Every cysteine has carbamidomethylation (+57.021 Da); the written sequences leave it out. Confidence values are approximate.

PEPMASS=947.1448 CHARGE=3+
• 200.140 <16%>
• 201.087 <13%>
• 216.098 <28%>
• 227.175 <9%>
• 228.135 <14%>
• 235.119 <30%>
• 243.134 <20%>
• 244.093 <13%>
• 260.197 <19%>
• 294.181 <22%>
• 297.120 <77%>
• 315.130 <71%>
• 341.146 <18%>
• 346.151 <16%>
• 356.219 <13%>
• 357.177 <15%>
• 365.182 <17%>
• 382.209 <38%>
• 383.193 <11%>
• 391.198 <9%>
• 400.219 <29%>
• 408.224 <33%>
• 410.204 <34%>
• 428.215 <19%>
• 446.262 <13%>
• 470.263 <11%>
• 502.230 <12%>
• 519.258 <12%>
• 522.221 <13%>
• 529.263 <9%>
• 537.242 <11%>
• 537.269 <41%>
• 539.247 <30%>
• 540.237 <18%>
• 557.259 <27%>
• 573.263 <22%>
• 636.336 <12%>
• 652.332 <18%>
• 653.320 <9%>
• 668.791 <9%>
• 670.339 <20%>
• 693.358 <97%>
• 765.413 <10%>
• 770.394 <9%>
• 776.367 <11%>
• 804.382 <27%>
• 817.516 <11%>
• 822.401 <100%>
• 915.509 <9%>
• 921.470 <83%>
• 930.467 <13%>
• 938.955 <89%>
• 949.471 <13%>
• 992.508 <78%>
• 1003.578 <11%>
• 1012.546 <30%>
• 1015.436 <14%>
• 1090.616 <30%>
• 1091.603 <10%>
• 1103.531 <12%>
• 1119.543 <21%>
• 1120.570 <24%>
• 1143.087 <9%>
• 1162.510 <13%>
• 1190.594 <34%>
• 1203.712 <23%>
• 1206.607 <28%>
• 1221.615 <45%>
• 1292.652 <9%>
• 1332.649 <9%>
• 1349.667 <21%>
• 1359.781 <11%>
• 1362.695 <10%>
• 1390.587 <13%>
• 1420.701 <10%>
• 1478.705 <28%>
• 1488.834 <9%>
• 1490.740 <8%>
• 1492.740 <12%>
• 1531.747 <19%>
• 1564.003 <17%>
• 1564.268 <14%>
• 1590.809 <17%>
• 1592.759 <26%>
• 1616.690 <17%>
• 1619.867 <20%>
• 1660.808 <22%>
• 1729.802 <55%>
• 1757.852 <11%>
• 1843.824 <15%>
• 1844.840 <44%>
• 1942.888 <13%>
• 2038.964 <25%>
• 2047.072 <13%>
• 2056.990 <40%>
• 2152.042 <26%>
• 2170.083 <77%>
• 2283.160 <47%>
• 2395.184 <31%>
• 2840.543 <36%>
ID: EANIEIILVDHNEQTQAVEGVENFK (0.99)
Calculated monoisotopic mass: 2838.4036 Da; Share of listed intensity explained: 61%; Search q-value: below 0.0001; Neutral mass: 2838.413 Da; Order not shown by the fragments: E1-A2, L8-V9, F24-K25
Peak annotations: y(2) = 294.181, y(3) = 408.224, y(4) = 537.269, y(5) = 636.336, y(6) = 693.358, y(7) = 822.401, y(8) = 921.470, y(9) = 992.508, y(10) = 1120.570, y(11) = 1221.615, y(12) = 1349.667, y(13) = 1478.705, y(14) = 1592.759, y(15) = 1729.802, y(16) = 1844.840, y(18) = 2056.990, y(19) = 2170.083, y(20) = 2283.160, y(21)^2 = 1206.607, b(2) = 201.087, b(3) = 315.130, b(4) = 428.215, b(5) = 557.259, b(6) = 670.339, b(13) = 1490.740, y(3)-NH3 = 391.198, y(4)-H2O = 519.258, y(7)-H2O = 804.382, y(10)-NH3 = 1103.531, y(12)-NH3 = 1332.649, y(18)-H2O = 2038.964, y(21)-NH3 = 2395.184, b(3)-H2O = 297.120, b(4)-H2O = 410.204, b(5)-H2O = 539.247, b(5)-NH3 = 540.237, b(6)-H2O = 652.332, b(6)-NH3 = 653.320, b(7)-H2O = 765.413, b(21)-H2O^2 = 1143.087, internal-NI-CO = 200.140, internal-II = 227.175, internal-NI = 228.135, internal-IE = 243.134, internal-NE = 244.093, internal-IEI = 356.219, internal-NIE = 357.177, internal-NIEI = 470.263
Further peaks fit a co-eluting peptide: NTAIEQLKNPIMEGVLSADKNTITIK, charge 3, m/z 947.85; its peaks: b(2) = 216.098, y(2) = 260.197, b(4) = 400.219, b(5) = 529.263, y(7) = 817.516, y(9) = 1003.578, b(9) = 1012.546, y(10) = 1090.616, y(13) = 1359.781, y(14) = 1488.834, y(15) = 1619.867

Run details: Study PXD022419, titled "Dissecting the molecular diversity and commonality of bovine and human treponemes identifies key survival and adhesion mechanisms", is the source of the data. Sample details: organism: Treponema phagedenis; material: cell pellet. Proteins were proteolysed with trypsin. The instrument in this experiment was Q Exactive.